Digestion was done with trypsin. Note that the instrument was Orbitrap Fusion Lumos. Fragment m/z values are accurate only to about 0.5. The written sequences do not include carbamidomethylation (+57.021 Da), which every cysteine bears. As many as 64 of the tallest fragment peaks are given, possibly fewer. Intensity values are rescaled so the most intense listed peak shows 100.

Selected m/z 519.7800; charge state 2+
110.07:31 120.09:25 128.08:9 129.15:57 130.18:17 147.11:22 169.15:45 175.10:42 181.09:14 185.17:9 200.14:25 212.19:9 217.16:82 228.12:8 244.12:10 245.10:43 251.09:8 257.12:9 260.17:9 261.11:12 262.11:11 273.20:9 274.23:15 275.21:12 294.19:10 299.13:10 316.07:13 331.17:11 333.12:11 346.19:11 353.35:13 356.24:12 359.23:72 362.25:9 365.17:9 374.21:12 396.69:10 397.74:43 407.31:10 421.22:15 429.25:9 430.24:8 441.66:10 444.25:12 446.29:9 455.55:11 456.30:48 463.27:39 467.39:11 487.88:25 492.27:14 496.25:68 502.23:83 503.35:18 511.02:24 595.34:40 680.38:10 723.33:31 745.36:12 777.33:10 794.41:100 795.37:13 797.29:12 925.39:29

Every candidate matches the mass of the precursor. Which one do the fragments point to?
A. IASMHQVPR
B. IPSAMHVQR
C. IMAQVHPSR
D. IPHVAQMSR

The answer is C.

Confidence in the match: 99%
Marked peaks:
y7 794.41
a2 217.16
y3 359.23
y4 496.25
b2 245.10
y7++ 397.74
y1 175.10
y5 595.34
y8++ 463.27
immonium H 110.07
y6 723.33
y8 925.39
p-H2O++ 511.02
y7 isotope 795.37
b3 316.07
b4 444.25
y2 262.11
b7 777.33
b6 680.38
y2-H2O 244.12
y6++ 362.25